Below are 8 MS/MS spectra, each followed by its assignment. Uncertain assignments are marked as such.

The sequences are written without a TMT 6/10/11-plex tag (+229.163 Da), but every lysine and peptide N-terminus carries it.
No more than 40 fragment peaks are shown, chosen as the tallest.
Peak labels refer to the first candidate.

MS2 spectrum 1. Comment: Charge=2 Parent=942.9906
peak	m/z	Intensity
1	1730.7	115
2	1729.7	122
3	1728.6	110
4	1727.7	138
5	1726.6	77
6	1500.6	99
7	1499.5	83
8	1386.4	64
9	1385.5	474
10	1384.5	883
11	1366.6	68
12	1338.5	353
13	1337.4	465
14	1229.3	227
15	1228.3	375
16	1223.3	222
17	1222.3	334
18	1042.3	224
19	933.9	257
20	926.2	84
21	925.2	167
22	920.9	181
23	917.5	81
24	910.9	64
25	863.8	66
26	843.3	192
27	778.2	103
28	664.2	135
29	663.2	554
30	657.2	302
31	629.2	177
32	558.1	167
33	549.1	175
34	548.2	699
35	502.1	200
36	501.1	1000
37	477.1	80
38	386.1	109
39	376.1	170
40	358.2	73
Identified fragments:
376.1 y1
477.1 y2
548.2 y3
663.2 y4
778.2 y5
1042.3 y7
1228.3 y8
1384.5 y10
1499.5 y11
386.1 b2
501.1 b3
558.1 b4
657.2 b5
843.3 b6
1222.3 b9
1337.4 b10
1366.6 y10-H2O
629.2 a5
933.9 parent-H2O++
502.1 b3 iso1
549.1 y3 iso1
1223.3 b9 iso1
1229.3 y8 iso1
1338.5 b10 iso1
1385.5 y10 iso1
Rank 1: GVDGVWTYDDATK, 99%

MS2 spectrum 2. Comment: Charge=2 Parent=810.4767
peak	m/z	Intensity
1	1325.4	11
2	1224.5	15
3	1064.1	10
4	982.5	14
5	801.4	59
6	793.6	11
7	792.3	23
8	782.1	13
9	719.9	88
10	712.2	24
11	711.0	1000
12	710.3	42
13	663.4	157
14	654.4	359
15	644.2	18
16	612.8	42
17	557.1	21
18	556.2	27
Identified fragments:
644.2 b4
982.5 b7
1224.5 b9
801.4 parent-H2O++
Rank 1: ITISPLQELTLY, 90%

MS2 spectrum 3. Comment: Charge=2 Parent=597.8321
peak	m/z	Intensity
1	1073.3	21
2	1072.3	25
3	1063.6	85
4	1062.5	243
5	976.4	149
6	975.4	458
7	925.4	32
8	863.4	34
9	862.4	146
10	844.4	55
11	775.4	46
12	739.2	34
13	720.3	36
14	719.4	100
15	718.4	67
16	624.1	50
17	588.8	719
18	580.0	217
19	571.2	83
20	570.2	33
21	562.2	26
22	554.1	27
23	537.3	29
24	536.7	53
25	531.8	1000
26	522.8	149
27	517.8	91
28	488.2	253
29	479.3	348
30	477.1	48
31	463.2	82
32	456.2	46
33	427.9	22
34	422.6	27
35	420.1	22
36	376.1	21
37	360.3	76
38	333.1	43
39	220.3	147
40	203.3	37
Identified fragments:
220.3 y2
333.1 y3
420.1 y4
477.1 y5
624.1 y6
739.2 y7
456.2 b2
571.2 b3
718.4 b4
775.4 b5
862.4 b6
975.4 b7
1062.5 b8
844.4 b6-H2O
588.8 parent-H2O++
863.4 b6 iso1
976.4 b7 iso1
1063.6 b8 iso1
Rank 1: LLDFGSLSN, 99%

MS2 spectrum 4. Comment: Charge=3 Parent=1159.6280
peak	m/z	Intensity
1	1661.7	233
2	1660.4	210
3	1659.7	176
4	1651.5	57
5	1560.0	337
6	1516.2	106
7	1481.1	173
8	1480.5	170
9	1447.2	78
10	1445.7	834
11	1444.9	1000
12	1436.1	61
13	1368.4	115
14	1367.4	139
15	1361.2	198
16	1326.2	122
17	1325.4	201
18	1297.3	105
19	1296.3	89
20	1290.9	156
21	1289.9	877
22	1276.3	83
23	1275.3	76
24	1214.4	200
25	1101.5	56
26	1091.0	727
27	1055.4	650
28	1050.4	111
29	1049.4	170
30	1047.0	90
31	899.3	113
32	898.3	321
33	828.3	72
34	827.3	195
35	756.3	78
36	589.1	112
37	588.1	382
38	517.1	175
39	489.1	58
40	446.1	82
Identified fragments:
1049.4 y10
1055.4 y20++
1091.0 y21++
1289.9 y25++
1325.4 y26++
1361.2 y27++
1444.9 y29++
1480.5 y30++
1516.2 y31++
446.1 b2
517.1 b3
588.1 b4
756.3 b6
827.3 b7
898.3 b8
1296.3 b12
1101.5 b21++
1214.4 b23++
1651.5 b32++
489.1 a3
589.1 b4 iso1
828.3 b7 iso1
899.3 b8 iso1
1050.4 y10 iso1
Rank 1: ESAAPAAAPTAEAPPPSVVTRPEPQALPSPAIR isolated at M+1, 75% / ESAAPAAAPTAEAPPPSVVTRPEPQ[Deamidated]ALPSPAIR, 5%

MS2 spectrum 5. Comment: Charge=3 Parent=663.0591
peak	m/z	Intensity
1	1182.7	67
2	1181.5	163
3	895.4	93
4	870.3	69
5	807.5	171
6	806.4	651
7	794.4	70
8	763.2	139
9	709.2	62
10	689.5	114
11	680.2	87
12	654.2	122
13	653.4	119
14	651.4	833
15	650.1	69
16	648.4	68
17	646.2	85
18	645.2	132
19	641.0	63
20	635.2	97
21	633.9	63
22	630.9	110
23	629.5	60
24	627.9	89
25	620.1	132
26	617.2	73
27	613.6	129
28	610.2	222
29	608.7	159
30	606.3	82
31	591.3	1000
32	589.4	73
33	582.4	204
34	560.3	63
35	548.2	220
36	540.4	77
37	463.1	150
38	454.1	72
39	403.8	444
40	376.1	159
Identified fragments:
376.1 y1
463.1 y2
610.2 y3
806.4 y5
403.8 y5++
454.1 y6++
654.2 y10++
794.4 b5
895.4 b6
1181.5 b9
591.3 b9++
689.5 b11++
763.2 b12++
582.4 b9-H2O++
630.9 b10-H2O++
680.2 b11-H2O++
645.2 y10-NH3++ or y10-H2O++
807.5 y5 iso1
1182.7 b9 iso1
Rank 1: VLE[Dehydrated]QLTGQTPVFSK, 75% / VLEQLT[Dehydrated]GQTPVFSK, 10%

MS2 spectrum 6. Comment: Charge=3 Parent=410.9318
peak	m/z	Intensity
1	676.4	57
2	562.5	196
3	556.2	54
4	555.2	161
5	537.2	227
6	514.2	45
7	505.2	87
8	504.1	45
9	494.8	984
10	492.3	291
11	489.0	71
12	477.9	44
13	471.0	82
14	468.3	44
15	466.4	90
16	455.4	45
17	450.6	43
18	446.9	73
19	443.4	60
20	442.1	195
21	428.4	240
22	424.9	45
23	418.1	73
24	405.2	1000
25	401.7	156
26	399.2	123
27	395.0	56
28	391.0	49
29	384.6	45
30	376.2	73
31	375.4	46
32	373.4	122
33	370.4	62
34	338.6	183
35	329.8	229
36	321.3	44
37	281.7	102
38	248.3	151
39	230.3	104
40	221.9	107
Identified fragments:
376.2 y1
505.2 y2
281.7 y3++
676.4 y4
338.6 y4++
442.1 b2
555.2 b3
428.4 b6++
537.2 b3-H2O
405.2 parent-H2O+++
556.2 b3 iso1
Rank 1: VILNGEK, 90%

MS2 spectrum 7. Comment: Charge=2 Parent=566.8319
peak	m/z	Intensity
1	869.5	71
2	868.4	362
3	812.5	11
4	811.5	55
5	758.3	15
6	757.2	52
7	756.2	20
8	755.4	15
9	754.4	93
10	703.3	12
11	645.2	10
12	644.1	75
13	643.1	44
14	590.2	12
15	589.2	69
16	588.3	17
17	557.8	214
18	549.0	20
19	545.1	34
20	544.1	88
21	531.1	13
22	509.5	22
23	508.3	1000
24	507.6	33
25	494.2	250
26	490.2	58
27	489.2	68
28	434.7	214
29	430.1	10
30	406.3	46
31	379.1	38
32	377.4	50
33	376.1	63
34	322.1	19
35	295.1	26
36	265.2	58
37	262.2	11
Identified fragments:
265.2 y2
322.1 y3
379.1 y4
589.2 y6
544.1 b3
754.4 b5
811.5 b6
868.4 b7
557.8 parent-H2O++
545.1 b3 iso1
590.2 y6 iso1
755.4 b5 iso1
812.5 b6 iso1
869.5 b7 iso1
Rank 1: SINPLGGFV, 99%

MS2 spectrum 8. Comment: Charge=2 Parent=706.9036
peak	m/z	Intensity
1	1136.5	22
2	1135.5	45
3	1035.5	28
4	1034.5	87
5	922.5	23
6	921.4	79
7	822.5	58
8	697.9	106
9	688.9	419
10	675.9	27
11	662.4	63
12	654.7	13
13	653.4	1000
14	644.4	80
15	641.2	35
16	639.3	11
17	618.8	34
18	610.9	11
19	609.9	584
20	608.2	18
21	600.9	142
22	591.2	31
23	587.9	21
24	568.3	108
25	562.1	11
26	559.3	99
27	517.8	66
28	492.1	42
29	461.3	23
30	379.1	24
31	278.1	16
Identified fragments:
379.1 y4
492.1 y5
591.2 y6
562.1 b3
822.5 b5
921.4 b6
1034.5 b7
1135.5 b8
697.9 parent-H2O++
922.5 b6 iso1
1035.5 b7 iso1
1136.5 b8 iso1
Rank 1: QFGFIVLTTSA, 90%

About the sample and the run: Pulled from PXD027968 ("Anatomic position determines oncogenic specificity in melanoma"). In terms of species, the sample is from Homo sapiens. Conditions of this sample: strain: WM3918; material: melanoma cells; genotype: CRKL overexpression; extract: anti-V5 immunoprecipitation; multiplexed groups: V5-tagged CRKL bait (6 replicates) and untagged CRKL control (5 replicates). Digestion was done with trypsin. Mass spectrometer Orbitrap Fusion Lumos, fragmentation CID. Expect fragment mass errors of up to 0.5 m/z.